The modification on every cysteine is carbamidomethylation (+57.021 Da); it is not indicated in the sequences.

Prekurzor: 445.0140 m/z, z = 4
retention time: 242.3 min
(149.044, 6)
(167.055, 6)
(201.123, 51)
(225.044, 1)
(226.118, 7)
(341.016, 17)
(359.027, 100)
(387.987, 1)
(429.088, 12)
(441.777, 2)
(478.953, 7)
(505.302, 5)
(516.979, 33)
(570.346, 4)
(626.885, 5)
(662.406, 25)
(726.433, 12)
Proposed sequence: DLPQALKEVLERIPR
How sure: probable, 90%
Elemental formula: C79H137N23O23
Monoisotopic mass: 1776.0258 Da
Share of listed intensity explained: 48%
Cleavages seen: 6 of 14
From protein: Citrate synthase (prpC, Q88KF5)
Position in protein: 78-92
Taxon: Pseudomonas putida
Neutral mass: 1776.027 Da
Stretches of unproven order: D1-L2, K7-E8, V9-R15
Ion assignments: y7^2 at 441.78 | y9^2 at 570.35 | y10^2 at 626.89 | y11^2 at 662.41 | y12^2 at 726.43 | y13^3 at 516.98 | y13^4 at 387.99 | a2 at 201.12 | int(PQ) at 226.12

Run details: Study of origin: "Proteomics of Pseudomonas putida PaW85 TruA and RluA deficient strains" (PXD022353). Sampled organism(s): Pseudomonas putida KT2440. Conditions of this sample: strain: PaW85 (KT2440 isogenic); material: whole cells; genotype: truA deletion; medium: M9 glucose + casamino acids; time: mid-log phase. Protein cleavage by trypsin. The instrument in this experiment was LTQ Orbitrap XL.